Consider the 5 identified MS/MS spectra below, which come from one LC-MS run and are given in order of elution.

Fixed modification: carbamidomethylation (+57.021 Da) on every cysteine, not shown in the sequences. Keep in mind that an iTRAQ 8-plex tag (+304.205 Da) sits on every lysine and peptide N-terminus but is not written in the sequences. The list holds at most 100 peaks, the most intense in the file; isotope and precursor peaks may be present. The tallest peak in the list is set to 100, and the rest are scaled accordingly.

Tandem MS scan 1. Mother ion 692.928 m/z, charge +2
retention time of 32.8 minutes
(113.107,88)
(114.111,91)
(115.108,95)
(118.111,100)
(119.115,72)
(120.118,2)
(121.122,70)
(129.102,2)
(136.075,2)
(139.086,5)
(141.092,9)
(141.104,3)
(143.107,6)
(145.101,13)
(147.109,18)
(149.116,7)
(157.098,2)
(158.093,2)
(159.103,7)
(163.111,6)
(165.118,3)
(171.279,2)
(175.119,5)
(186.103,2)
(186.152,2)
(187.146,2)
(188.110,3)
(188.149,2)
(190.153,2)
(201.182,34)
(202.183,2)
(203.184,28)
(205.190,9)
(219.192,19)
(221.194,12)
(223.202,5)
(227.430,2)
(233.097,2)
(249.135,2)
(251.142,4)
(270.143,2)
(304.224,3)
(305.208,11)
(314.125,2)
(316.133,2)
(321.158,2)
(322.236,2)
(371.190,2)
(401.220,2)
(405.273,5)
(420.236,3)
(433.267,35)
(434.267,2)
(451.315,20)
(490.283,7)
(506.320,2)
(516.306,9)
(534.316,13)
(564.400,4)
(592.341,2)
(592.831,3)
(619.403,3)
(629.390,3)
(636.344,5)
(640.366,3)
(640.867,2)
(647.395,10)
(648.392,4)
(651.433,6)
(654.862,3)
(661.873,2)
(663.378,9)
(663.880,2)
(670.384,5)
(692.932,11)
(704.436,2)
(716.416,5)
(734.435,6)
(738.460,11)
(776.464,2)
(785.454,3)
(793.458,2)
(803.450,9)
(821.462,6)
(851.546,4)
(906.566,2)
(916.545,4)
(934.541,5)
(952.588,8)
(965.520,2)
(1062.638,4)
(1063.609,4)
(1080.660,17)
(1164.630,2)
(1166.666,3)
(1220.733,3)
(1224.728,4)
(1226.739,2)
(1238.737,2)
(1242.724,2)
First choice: QTLSSLK [99%]
Assignments:
451.315 y1
564.400 y2
651.433 y3
738.460 y4
851.546 y5
952.588 y6
433.267 b1
534.316 b2
647.395 b3
734.435 b4
821.462 b5
934.541 b6
516.306 b2-H2O
629.390 b3-H2O
716.416 b4-H2O
803.450 b5-H2O
916.545 b6-H2O
405.273 a1
506.320 a2
619.403 a3
692.932 p^2+
305.208 cleaved tag
113.107 reporter
114.111 reporter
115.108 reporter
118.111 reporter
119.115 reporter
120.118 reporter
121.122 reporter
434.267 b1 M+1

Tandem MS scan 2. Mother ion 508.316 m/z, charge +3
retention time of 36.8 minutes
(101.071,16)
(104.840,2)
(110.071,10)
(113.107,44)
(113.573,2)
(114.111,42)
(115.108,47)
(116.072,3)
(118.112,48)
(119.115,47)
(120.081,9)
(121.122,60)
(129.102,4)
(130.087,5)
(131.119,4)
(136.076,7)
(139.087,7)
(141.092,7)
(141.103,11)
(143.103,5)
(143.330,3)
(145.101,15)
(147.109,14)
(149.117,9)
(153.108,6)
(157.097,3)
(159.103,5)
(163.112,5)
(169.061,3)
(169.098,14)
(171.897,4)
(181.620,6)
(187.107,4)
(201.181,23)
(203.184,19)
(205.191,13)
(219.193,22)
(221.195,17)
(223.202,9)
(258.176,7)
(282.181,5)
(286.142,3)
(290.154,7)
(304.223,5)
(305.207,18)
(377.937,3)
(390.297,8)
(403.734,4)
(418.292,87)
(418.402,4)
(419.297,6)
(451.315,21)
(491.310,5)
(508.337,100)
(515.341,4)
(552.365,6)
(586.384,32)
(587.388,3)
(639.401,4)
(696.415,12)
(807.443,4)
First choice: IPALQGSTK [99%]
Assignments:
451.315 y1
552.365 y2
639.401 y3
696.415 y4
418.292 b1
515.341 b2
586.384 b3
807.443 y5-NH3
403.734 y5-H2O^2+
390.297 a1
282.181 internal PAL
101.071 Imm-Q
113.107 reporter
114.111 reporter
115.108 reporter
118.112 reporter
119.115 reporter
121.122 reporter
419.297 b1 M+1
587.388 b3 M+1

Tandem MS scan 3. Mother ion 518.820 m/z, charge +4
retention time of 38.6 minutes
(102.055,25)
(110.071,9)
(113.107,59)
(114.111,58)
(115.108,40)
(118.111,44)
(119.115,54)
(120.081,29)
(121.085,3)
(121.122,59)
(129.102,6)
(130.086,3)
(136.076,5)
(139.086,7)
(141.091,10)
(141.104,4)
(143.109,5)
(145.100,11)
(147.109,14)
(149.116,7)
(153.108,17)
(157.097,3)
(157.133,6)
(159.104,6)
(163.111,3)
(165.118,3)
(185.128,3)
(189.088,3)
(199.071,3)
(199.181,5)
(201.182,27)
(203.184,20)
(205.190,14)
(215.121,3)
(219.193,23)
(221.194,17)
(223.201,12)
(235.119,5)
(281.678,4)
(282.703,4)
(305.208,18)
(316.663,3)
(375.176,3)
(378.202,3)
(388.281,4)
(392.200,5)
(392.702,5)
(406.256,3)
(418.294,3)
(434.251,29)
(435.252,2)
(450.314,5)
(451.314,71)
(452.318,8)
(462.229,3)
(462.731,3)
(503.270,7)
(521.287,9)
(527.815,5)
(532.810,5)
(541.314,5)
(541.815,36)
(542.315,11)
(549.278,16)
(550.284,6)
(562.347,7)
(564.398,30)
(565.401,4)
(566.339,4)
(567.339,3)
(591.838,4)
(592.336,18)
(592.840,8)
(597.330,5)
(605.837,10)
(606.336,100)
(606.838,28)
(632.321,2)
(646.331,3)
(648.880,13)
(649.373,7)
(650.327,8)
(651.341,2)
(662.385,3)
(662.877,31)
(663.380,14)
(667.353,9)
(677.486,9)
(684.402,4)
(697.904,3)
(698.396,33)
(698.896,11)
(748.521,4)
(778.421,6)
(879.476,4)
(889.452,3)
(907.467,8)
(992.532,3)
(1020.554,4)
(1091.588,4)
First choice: ESEKELALLK [99%]
Assignments:
451.314 y1
564.398 y2
282.703 y2^2+
677.486 y3
748.521 y4
434.251 b1
521.287 b2
650.327 b3
541.815 b4^2+
606.336 b5^2+
662.877 b6^2+
698.396 b7^2+
503.270 b2-H2O
632.321 b3-H2O
532.810 b4-H2O^2+
597.330 b5-H2O^2+
406.256 a1
157.133 internal LA-CO
185.128 internal LA
562.347 internal EK
778.421 internal SEKE
102.055 Imm-E
305.208 cleaved tag
113.107 reporter
114.111 reporter
115.108 reporter
118.111 reporter
119.115 reporter
121.122 reporter
435.252 b1 M+1
452.318 y1 M+1
542.315 b4^2+ M+1
565.401 y2 M+1
606.838 b5^2+ M+1
663.380 b6^2+ M+1
698.896 b7^2+ M+1

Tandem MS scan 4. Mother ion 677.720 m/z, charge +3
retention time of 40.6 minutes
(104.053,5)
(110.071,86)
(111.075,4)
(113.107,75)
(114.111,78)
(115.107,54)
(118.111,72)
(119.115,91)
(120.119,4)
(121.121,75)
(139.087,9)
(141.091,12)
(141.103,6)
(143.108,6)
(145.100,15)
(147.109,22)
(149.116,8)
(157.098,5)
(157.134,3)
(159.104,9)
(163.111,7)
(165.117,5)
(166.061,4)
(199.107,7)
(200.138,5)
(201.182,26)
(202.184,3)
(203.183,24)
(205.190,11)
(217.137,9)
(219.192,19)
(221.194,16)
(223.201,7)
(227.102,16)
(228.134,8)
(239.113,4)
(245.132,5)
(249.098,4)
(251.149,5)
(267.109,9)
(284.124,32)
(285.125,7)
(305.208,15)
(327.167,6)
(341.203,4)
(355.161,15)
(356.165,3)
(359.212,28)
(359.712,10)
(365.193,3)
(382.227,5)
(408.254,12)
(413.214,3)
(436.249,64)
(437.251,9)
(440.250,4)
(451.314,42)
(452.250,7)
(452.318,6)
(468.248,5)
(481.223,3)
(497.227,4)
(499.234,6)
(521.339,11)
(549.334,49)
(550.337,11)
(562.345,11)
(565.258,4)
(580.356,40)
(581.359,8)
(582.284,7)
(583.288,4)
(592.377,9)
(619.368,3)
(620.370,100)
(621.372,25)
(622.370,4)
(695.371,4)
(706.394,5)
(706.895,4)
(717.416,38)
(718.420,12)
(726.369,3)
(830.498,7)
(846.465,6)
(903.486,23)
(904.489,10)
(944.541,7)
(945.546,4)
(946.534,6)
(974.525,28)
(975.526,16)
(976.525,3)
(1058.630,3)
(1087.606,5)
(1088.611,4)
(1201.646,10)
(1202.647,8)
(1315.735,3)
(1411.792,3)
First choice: MLAPEGALNIHEK [99%]
Assignments:
451.314 y1
580.356 y2
359.212 y3^2+
830.498 y4
944.541 y5
1411.792 y10
706.394 y10^2+
436.249 b1
549.334 b2
620.370 b3
717.416 b4
846.465 b5
903.486 b6
974.525 b7
1087.606 b8
1201.646 b9
562.345 y2-H2O
408.254 a1
521.339 a2
592.377 a3
946.534 a7
199.107 internal PE-CO
200.138 internal LN-CO
227.102 internal PE
228.134 internal LN
239.113 internal HE-CO
249.098 internal HE-H2O
251.149 internal IH
267.109 internal HE
284.124 internal PEG
355.161 internal APEG
365.193 internal NIH
582.284 internal PEGALN
104.053 Imm-M
110.071 Imm-H
113.107 reporter
114.111 reporter
115.107 reporter
118.111 reporter
119.115 reporter
120.119 reporter
121.121 reporter
111.075 Imm-H M+1
285.125 internal PEG M+1
356.165 internal APEG M+1
359.712 y3^2+ M+1
437.251 b1 M+1
452.318 y1 M+1
550.337 b2 M+1
581.359 y2 M+1
583.288 internal PEGALN M+1
621.372 b3 M+1
706.895 y10^2+ M+1
718.420 b4 M+1
904.489 b6 M+1
945.546 y5 M+1
975.526 b7 M+1
976.525 b7 M+2
1088.611 b8 M+1
1202.647 b9 M+1

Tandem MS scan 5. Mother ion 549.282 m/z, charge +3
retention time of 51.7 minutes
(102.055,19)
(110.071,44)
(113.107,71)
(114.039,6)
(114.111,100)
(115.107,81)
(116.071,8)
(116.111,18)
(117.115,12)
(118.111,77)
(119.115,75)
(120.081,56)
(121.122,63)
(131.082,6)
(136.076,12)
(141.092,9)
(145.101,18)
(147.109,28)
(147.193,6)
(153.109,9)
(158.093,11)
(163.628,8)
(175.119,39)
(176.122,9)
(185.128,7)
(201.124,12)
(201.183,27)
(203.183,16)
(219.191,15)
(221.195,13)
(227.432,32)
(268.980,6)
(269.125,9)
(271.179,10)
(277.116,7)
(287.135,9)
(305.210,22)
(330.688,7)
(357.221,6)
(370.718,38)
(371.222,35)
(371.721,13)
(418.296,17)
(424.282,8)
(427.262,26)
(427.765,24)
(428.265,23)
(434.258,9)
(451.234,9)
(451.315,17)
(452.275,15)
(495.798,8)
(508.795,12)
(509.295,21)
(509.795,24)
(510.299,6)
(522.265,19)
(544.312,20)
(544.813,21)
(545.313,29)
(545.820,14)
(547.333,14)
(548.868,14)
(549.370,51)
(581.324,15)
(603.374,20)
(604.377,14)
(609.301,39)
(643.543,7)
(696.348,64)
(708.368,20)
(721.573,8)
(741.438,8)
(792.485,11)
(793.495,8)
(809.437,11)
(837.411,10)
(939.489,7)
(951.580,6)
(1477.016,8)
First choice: FEDLEVSAFER [99%]
Assignments:
175.119 y1
451.234 y3
522.265 y4
609.301 y5
708.368 y6
837.411 y7
452.275 b1
581.324 b2
696.348 b3
809.437 b4
158.093 y1-NH3
287.135 y2-NH3
424.282 a1
102.055 Imm-E
305.210 cleaved tag
113.107 reporter
114.111 reporter
115.107 reporter
116.111 reporter
117.115 reporter
118.111 reporter
119.115 reporter
121.122 reporter
176.122 y1 M+1

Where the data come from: The specimen is from Capra hircus. Conditions of this sample: strain: Anhui white goat; material: ovary; itraq mix: prepubertal and pubertal ovaries. Proteolysis was carried out with trypsin. The mass spectrometer was Q Exactive HF.